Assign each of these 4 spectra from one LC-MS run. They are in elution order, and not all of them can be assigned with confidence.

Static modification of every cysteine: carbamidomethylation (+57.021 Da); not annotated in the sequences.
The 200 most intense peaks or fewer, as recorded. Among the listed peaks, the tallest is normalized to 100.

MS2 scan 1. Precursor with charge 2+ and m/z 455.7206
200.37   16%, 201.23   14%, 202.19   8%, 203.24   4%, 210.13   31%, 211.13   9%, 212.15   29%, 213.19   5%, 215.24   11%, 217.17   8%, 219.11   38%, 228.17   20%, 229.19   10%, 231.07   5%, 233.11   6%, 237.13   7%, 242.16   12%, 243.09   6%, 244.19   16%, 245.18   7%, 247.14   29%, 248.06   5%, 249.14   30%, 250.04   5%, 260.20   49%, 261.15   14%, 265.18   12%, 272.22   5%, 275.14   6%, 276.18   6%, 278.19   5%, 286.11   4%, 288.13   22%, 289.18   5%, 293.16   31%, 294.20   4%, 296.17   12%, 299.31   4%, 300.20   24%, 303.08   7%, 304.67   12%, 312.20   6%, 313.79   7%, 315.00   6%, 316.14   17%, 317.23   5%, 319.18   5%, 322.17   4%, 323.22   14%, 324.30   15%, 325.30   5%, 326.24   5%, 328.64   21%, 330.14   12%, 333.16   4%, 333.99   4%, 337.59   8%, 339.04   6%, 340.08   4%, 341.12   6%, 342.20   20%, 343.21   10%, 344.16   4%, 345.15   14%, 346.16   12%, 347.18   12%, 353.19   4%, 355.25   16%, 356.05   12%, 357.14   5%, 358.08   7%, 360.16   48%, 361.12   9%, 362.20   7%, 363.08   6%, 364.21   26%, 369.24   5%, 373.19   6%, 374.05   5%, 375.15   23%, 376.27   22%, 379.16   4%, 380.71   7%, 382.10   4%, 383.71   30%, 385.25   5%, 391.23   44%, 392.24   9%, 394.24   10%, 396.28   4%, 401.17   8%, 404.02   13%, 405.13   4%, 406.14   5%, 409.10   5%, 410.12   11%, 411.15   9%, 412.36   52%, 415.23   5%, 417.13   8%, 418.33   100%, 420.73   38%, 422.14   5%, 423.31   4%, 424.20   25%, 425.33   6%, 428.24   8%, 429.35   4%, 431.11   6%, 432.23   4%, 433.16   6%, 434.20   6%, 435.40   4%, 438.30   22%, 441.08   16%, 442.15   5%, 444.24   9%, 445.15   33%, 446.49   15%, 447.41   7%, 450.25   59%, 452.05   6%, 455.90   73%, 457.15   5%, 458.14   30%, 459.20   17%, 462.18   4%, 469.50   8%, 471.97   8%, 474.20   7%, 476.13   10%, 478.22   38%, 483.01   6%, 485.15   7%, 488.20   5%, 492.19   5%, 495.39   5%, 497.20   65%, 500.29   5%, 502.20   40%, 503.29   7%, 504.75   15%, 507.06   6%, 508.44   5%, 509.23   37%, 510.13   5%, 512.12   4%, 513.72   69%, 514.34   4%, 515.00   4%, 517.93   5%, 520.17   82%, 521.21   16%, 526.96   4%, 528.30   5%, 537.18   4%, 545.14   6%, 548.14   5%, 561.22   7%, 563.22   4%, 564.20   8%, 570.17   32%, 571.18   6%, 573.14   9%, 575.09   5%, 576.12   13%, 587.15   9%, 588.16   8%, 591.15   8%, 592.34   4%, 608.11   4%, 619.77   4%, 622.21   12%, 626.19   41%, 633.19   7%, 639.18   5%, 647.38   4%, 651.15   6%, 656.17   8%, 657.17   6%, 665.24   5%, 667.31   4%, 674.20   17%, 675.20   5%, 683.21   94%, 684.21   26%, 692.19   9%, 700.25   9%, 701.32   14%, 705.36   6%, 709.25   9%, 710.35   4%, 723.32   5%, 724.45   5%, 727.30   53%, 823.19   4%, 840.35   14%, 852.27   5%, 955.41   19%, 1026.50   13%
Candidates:
1) GST(-18.01)YEMLK | favoured, 75%
2) GS(-18.01)TYEMLK | outside chance, 15%
Positional isomers that this scan does not fully resolve.
Protein match: Oligopeptide-binding protein AppA (appA, P42061)
Organism: Bacillus subtilis
Precursor neutral mass: 909.427 Da
Ion assignments, assuming the first:
  683.21 y(5)
  520.17 y(4) or b(5)
  260.20 y(2)
  391.23 y(3) or b(4)
  210.13 b(3)-H2O
  684.21 y(5) iso1
  228.17 b(3)
  242.16 y(2)-H2O
  633.19 b(6)-H2O
  651.15 b(6)

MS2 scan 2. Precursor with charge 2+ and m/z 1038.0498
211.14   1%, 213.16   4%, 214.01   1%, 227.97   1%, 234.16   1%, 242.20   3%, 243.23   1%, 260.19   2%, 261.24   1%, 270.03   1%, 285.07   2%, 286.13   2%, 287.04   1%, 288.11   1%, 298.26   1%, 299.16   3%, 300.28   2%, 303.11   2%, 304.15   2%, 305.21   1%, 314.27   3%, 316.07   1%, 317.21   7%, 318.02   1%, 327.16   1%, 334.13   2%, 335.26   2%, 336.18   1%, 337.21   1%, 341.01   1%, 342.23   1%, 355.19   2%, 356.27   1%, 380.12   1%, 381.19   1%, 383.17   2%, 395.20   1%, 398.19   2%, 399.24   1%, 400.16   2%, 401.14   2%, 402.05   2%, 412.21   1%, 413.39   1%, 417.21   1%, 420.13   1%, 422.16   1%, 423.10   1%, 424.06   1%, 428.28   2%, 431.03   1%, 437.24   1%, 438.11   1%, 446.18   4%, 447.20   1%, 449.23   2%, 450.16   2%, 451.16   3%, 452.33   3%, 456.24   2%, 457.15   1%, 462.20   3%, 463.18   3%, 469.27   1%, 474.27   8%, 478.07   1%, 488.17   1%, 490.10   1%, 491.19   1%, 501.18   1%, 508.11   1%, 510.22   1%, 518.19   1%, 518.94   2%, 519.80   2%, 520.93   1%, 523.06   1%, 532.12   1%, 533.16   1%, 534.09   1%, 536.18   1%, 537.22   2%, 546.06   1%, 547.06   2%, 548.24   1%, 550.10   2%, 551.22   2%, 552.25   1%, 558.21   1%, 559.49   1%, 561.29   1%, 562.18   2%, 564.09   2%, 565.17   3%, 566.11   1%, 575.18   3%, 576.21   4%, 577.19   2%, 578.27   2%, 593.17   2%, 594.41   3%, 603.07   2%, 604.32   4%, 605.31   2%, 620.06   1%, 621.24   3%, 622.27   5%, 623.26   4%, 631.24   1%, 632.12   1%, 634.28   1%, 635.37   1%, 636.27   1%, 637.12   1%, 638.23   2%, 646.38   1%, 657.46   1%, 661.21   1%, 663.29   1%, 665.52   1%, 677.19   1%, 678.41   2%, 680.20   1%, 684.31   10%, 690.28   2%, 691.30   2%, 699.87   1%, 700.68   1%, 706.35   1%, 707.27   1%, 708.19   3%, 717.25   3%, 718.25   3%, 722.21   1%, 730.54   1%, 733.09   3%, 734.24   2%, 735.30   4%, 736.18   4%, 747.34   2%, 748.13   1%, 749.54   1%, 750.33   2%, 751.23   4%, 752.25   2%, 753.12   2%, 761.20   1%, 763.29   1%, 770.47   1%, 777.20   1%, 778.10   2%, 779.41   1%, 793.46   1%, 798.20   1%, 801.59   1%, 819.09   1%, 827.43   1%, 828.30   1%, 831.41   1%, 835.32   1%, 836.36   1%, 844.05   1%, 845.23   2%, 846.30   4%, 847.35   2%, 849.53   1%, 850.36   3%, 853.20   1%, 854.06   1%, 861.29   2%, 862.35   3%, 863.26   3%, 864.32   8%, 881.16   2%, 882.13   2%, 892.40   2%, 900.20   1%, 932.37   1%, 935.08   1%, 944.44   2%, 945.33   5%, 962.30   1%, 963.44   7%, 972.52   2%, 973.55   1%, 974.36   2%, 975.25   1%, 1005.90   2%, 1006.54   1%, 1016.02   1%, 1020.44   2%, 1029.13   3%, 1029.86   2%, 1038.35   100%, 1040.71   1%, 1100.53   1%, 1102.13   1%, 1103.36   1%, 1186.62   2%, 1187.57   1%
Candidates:
1) VLTPYRLEQLNGDEEGIK via the M+1 peak | secure, 99%
Protein match: Ferredoxin--NADP reductase 1 (ycgT, O31475)
Organism: Bacillus subtilis
Precursor neutral mass: 2074.085 Da (M+1 peak)
Order not shown by the fragments: V1-L2, P4-Y5, L7-E8, I17-K18
Ion assignments:
  684.31 b(12)-NH3²⁺ or b(12)-H2O²⁺
  317.21 y(3)
  213.16 b(2)
  446.18 y(4)
  751.23 y(13)²⁺
  299.16 y(3)-H2O
  242.20 y(2)-H2O
  575.18 y(5)
  314.27 b(3)
  747.34 y(7)
  286.13 a(3)
  690.28 y(6)
  861.29 y(8)
  260.19 y(2)
  972.52 b(8)
  974.36 y(9)
  447.20 y(4) iso1
  1100.53 b(9)
  975.25 y(9) iso1
  973.55 b(8) iso1
  730.54 b(6)
  546.06 a(5)

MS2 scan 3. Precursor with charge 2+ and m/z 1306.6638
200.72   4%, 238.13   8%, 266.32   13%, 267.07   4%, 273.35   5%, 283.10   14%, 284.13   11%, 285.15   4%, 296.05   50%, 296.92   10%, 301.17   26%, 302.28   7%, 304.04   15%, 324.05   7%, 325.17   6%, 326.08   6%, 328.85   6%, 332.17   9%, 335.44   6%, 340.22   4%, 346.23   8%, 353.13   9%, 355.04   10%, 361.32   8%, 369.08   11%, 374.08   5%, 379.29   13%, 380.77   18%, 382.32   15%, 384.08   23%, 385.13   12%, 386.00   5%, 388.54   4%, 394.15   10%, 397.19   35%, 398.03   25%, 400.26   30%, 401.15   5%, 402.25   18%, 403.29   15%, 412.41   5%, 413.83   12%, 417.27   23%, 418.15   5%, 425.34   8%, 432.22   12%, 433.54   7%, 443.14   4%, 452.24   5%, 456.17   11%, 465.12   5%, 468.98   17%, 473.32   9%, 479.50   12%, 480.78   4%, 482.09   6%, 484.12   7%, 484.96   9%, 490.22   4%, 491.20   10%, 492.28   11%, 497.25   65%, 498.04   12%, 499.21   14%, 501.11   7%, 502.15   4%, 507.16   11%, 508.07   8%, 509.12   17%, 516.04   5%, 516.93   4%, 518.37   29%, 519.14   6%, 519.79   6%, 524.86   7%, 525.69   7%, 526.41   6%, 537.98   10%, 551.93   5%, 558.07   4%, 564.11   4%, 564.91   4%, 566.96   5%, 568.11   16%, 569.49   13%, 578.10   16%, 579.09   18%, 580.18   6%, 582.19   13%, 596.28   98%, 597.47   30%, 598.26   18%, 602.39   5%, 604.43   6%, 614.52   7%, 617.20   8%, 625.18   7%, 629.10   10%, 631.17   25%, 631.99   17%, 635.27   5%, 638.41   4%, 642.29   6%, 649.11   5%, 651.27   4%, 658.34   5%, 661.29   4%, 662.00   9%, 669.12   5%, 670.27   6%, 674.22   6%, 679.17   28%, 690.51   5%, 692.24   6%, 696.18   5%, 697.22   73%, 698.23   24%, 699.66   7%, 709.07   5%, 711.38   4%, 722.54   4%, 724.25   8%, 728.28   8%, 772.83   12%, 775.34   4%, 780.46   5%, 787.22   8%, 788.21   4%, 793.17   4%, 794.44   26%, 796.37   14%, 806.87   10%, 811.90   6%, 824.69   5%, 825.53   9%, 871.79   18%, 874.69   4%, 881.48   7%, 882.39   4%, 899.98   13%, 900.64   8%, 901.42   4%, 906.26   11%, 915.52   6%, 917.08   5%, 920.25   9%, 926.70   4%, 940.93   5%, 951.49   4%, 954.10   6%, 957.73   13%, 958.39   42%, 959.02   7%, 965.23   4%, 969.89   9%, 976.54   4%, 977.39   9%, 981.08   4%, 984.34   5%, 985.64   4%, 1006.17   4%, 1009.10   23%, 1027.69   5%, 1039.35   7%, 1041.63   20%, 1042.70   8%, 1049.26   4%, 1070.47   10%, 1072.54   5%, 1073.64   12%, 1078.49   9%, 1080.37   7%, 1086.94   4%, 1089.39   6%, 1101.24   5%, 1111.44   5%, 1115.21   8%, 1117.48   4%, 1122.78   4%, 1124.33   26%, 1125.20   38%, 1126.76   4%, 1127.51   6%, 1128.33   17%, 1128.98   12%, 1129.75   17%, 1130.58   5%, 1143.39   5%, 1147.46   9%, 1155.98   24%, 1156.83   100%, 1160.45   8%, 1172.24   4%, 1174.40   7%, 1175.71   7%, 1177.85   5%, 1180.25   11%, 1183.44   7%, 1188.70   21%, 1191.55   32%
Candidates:
1) DGKPVVTPSQDM(+15.99)VLGNYYLTLER via the M+1 peak | probable, 95%
Protein match: DNA-directed RNA polymerase subunit beta' (rpoC, P37871)
Organism: Bacillus subtilis
Precursor neutral mass: 2611.313 Da (M+1 peak)
Order not shown by the fragments: D1-K3, P4-V5, P8-S9, Q10-Y18, E22-R23
Ion assignments:
  596.28 b(6)
  697.22 b(7)
  497.25 b(5)
  958.39 y(16)²⁺
  597.47 b(6) iso1
  518.37 y(4)
  794.44 y(6) or b(8)
  301.17 b(3)
  631.17 y(5)
  698.23 b(7) iso1
  417.27 y(3)
  304.04 y(2)
  283.10 b(3)-H2O
  881.48 b(9)
  418.15 y(3) iso1
  882.39 b(9) iso1

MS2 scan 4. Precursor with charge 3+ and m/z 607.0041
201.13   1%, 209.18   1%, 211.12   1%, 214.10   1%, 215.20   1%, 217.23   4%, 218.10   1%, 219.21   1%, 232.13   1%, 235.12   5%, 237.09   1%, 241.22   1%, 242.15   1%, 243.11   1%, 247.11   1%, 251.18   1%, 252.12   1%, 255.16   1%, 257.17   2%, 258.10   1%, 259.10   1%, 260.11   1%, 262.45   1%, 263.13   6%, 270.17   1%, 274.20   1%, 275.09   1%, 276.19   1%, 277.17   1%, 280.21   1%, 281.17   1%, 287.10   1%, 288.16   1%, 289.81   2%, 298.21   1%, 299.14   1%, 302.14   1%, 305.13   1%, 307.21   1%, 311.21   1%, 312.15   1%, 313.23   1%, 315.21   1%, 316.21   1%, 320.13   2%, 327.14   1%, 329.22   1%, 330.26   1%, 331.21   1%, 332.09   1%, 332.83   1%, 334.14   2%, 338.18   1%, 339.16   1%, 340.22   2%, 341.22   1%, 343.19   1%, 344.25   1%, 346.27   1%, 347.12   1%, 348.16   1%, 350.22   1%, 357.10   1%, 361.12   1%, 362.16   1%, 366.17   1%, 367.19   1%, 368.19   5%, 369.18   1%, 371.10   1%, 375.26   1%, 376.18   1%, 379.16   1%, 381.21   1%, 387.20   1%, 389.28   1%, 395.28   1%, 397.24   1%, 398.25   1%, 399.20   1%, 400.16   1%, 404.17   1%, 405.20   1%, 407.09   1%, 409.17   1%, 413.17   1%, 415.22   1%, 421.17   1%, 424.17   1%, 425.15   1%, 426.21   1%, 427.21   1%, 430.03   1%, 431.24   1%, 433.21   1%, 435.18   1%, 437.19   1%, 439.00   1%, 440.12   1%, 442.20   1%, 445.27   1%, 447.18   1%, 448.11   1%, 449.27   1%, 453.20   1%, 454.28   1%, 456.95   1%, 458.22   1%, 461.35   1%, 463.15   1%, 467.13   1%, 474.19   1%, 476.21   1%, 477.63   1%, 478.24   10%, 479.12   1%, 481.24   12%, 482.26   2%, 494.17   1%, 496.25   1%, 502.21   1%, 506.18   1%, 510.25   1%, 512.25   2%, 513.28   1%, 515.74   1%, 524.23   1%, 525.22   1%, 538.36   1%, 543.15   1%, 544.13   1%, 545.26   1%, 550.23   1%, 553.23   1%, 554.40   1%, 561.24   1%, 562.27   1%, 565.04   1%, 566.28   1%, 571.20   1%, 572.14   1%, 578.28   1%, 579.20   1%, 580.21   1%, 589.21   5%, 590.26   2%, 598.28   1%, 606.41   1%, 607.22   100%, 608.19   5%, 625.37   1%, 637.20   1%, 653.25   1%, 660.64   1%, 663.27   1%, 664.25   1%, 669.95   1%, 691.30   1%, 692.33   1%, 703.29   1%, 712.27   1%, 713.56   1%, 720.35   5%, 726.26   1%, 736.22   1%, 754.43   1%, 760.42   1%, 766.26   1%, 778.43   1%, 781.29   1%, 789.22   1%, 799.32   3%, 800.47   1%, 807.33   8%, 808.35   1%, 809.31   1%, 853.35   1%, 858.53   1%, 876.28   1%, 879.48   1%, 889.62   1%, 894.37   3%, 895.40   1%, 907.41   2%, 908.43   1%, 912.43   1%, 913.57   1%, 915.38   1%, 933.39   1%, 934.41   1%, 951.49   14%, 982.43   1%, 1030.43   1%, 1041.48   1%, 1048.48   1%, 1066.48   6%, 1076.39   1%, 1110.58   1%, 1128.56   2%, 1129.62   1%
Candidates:
1) QS(-18.01)GIIPISELSSLHVEK | favoured, 75%
Precursor neutral mass: 1817.990 Da
Ion assignments:
  481.24 b(5)
  368.19 b(4)
  799.32 y(7)
  1128.56 y(10)
  512.25 y(4)
  482.26 b(5) iso1
  289.81 b(6)²⁺
  907.41 b(9)
  912.43 y(8)
  800.47 y(7) iso1
  669.95 y(12)²⁺
  691.30 b(7)
  712.27 y(6)
  369.18 b(4) iso1
  1129.62 y(10) iso1
  255.16 b(3)
  578.28 b(6)
  375.26 y(3)
  908.43 b(9) iso1
  276.19 y(2)
  625.37 y(5)
  778.43 b(8)
  1041.48 y(9)
  913.57 y(8) iso1
  692.33 b(7) iso1
  513.28 y(4) iso1

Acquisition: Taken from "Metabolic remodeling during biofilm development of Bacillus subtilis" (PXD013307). The biological source of the sample is Bacillus subtilis subsp. subtilis NCIB 3610 = ATCC 6051 = DSM 10. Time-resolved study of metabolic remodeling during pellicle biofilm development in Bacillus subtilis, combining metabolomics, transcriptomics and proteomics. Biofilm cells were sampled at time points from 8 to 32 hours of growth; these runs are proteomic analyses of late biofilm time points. Digestion enzyme: trypsin. MS/MS fragmentation: HCD. Fragment m/z values are accurate only to about 0.5.